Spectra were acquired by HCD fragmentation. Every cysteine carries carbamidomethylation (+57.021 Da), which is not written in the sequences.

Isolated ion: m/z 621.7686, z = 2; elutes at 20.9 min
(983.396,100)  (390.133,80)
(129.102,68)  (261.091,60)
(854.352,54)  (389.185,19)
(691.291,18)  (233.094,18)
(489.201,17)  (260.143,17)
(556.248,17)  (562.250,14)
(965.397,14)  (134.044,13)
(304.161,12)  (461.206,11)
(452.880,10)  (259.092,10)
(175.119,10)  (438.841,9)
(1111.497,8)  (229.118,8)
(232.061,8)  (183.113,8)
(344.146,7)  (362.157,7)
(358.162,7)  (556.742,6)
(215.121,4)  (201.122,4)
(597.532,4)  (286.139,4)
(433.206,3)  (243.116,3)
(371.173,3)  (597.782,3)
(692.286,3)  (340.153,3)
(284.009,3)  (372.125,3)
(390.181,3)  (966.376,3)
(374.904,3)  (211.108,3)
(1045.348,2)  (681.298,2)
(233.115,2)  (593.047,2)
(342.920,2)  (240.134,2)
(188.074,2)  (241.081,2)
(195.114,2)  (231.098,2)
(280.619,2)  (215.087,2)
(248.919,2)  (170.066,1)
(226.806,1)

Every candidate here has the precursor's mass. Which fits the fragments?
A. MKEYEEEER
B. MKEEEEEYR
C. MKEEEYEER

Option A.

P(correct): 99%
Fragment ions: 983.396 is y7 | 854.352 is y6 | 389.185 is b3 | 691.291 is y5 | 260.143 is b2 | 556.248 is y8^2+ | 562.250 is y4 | 965.397 is y7-18 | 304.161 is y2 | 259.092 is internal EE | 175.119 is y1 | 1111.497 is y8 | 433.206 is y3 | 243.116 is b2-17 | 371.173 is b3-18 | 966.376 is y7-17 | 681.298 is b5 | 241.081 is internal EE-18 | 231.098 is internal EE-28